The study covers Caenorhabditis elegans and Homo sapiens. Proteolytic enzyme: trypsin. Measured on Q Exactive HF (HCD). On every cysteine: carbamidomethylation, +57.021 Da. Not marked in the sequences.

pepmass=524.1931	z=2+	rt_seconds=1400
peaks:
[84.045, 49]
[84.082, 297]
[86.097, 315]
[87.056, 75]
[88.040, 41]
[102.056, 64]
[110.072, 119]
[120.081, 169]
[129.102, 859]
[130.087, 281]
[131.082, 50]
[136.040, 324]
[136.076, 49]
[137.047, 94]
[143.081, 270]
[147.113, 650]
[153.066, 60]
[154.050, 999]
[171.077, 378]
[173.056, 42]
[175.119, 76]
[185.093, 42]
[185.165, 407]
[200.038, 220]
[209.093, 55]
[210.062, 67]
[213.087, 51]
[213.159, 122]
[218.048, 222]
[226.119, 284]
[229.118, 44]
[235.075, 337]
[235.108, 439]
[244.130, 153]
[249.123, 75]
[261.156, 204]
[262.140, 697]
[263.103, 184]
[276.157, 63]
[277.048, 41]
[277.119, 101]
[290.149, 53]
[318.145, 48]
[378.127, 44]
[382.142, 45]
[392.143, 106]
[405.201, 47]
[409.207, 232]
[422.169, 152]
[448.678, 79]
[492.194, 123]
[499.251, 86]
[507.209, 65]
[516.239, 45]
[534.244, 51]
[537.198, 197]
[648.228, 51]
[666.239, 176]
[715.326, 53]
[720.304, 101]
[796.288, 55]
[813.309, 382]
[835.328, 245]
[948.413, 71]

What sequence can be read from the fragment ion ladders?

Precursor at m/z 524.1931 and 2+, hence neutral mass 1046.372 Da.

Starting from water plus a proton (19.018), the y series reads from the C-terminus:
y1 147.113: +128.095 = K
y2 262.140: +115.027 = tentatively D
y3 422.169: +160.029 = C(+57.02)
y4 537.198: +115.029 = D
y5 666.239: +129.041 = E
y6 813.309: +147.070 = F
End of the y ladder to MH+: 234.07 = tentatively M(+15.99) + S, order unknown

Series: b; read from: N-terminus; start: a proton (1.007):
b2 235.075: +234.068 = tentatively M(+15.99) + S, order unknown
b3 382.142: +147.067 = F

So far the sequence reads <234.068>FEDC<115.027>K, with masses in place of the unread parts.

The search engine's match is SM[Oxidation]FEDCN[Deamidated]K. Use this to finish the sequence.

The gap of 234.068 is SM[Oxidation], calculated 234.067.
The gap of 115.027 is N[Deamidated], calculated 115.027.
Total: 1046.368 Da calculated, 1046.372 Da from the precursor.

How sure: 99%
Explained peaks: 84.05: imm E-H2O, 84.08: imm K-NH3, 88.04: imm D, 102.06: imm E, 120.08: imm F, 129.10: y1-H2O, 130.09: y1-NH3, 147.11: y1, 171.08: b2-CH4SO, 235.08: b2, 244.13: y2-H2O, 262.14: y2, 318.15: b3-CH4SO, 382.14: b3, 392.14: int. FED, 422.17: y3, 492.19: precursor-CH4SO^2, 537.20: y4, 648.23: y5-H2O, 666.24: y5, 796.29: y6-NH3, 813.31: y6